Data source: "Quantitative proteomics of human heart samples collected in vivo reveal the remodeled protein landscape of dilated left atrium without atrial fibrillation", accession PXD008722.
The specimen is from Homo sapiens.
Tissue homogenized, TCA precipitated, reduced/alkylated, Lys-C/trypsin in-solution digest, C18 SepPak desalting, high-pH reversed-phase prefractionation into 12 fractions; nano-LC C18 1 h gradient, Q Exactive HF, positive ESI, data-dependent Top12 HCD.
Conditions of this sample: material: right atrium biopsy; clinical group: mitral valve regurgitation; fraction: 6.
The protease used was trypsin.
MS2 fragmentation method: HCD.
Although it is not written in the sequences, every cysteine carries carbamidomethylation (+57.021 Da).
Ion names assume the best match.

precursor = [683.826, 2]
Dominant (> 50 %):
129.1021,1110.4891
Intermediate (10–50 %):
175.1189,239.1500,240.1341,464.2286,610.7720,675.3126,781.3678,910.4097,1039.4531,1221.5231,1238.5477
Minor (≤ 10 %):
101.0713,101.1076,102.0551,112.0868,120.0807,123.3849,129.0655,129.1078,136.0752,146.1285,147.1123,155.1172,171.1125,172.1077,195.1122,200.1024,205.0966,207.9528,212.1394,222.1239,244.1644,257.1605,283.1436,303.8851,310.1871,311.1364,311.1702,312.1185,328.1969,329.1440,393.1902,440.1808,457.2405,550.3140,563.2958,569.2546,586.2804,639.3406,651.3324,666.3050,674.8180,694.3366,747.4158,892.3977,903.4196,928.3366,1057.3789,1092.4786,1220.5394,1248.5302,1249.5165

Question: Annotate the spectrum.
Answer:
- 175.1189: y1
- 393.1902: y3
- 464.2286: y4
- 563.2958: y5
- 694.3366: y6
- 781.3678: y7
- 910.4097: y8
- 1039.4531: y9
- 1110.4891: y10
- 1238.5477: y11
- 257.1605: b2
- 328.1969: b3
- 457.2405: b4
- 586.2804: b5
- 903.4196: b8
- 892.3977: y8-H2O
- 1092.4786: y10-H2O
- 1220.5394: y11-H2O
- 1221.5231: y11-NH3
- 610.7720: y11-H2O++
- 239.1500: b2-H2O
- 240.1341: b2-NH3
- 310.1871: b3-H2O
- 311.1702: b3-NH3
- 569.2546: b5-NH3
- 101.1076: a1
- 674.8180: parent-H2O++
- 675.3126: parent-NH3++
- 171.1125: VA internal
- 172.1077: QA-CO internal
- 200.1024: QA internal
- 311.1364: QAE-H2O internal
- 329.1440: QAE internal
- 101.0713: imm(Q)
- 102.0551: imm(E)
- 112.0868: imm(R-NH3)

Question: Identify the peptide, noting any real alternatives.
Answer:
#1 KQAEESMVASMR (very high, 99%)

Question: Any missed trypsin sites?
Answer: The sequence shows 1: after K1.

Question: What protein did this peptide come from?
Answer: ADP-ribosylation factor GTPase-activating protein 2 (ARFGAP2, Q8N6H7), residues 264 to 275.

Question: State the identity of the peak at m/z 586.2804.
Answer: mz=586.2804; ion=b5; description=the first 5 residues (KQAEE), charge 1+